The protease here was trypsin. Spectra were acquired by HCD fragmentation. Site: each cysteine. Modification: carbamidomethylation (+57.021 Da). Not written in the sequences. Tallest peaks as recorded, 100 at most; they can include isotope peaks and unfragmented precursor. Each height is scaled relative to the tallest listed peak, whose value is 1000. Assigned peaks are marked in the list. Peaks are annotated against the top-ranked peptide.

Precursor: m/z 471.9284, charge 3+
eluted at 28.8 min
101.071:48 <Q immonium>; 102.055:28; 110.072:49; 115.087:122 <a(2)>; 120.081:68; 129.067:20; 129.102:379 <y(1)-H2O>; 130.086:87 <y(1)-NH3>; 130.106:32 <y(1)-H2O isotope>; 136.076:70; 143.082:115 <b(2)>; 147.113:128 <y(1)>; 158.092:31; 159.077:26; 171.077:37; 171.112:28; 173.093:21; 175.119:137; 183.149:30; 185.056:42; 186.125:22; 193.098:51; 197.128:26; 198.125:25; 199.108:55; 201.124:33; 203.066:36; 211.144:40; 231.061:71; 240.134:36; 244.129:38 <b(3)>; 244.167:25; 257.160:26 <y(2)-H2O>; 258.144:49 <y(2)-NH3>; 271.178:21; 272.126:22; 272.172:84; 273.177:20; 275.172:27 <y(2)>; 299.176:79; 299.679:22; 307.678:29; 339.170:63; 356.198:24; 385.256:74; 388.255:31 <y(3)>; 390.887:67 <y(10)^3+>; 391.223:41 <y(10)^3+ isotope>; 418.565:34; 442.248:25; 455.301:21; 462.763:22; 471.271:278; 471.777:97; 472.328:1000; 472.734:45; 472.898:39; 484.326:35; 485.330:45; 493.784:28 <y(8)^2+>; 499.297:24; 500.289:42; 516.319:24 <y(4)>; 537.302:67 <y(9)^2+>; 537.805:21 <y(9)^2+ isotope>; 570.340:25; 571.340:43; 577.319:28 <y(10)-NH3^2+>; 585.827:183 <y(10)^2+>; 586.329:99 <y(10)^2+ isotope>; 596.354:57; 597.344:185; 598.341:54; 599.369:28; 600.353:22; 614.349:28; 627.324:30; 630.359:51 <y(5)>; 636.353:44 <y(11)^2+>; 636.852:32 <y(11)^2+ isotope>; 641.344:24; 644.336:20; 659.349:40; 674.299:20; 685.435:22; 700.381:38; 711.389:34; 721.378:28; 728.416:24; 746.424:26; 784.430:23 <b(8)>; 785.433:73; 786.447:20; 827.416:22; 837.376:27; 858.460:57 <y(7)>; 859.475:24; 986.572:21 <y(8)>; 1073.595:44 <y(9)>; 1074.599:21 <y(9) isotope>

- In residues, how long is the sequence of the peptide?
  13 residues in total.

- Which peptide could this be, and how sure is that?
  AATPSKDINQLQK
Conf.: very high, 99%
Other contenders: -